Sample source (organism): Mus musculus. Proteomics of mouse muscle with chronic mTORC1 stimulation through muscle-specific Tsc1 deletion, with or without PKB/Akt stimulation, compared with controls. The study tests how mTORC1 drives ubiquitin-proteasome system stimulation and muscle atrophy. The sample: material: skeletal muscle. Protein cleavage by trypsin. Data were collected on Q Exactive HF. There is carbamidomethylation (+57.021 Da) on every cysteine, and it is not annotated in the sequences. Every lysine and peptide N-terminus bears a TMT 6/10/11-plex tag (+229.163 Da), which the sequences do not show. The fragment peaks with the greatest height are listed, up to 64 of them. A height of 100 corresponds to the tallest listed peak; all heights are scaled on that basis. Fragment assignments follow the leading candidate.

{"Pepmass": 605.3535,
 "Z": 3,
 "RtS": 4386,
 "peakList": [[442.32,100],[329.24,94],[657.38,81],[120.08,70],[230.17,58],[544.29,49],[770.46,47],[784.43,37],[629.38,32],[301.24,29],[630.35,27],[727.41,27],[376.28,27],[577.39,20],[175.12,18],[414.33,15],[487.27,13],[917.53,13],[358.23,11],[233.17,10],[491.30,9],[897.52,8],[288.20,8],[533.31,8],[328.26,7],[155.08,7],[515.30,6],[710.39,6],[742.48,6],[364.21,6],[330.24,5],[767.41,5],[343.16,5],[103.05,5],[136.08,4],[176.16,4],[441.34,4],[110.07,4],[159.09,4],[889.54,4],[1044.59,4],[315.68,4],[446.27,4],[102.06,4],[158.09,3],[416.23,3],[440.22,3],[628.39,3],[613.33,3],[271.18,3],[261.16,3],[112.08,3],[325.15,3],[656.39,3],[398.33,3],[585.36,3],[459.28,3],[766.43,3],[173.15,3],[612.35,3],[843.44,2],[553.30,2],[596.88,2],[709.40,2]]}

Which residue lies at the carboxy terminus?
Arginine, i.e. R.

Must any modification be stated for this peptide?
No reportable modification.

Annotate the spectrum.
y1 175.12; y2 288.20; y4 446.27; y5 533.31; y6 630.35; y6^2+ 315.68; y7 727.41; y7^2+ 364.21; y8 784.43; y9 897.52; y10 1044.59; b1 358.23; b2 487.27; b3 544.29; b4 657.38; b5 770.46; b6 917.53; y1-NH3 158.09; y2-NH3 271.18; y6-H2O 612.35; y6-NH3 613.33; y7-H2O 709.40; y7-NH3 710.39; y8-H2O 766.43; y8-NH3 767.41; a1 330.24; a2 459.28; a4 629.38; a6 889.54; internal GP 155.08; internal IF-CO 233.17; internal IF 261.16; internal PSSA 343.16; internal PPSSA 440.22; internal PPSSAI 553.30; E immonium 102.06; F immonium 120.08; intact tag 230.17

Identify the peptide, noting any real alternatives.
QEGIIFIGPPSSAIR
Conf.: very strong, 99%

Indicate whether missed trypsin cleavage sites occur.
Zero missed sites.

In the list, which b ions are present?
b1, b2, b3, b4, b5 and b6.

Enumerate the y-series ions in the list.
y1, y2, y4, y5, y6, y7, y8, y9 and y10.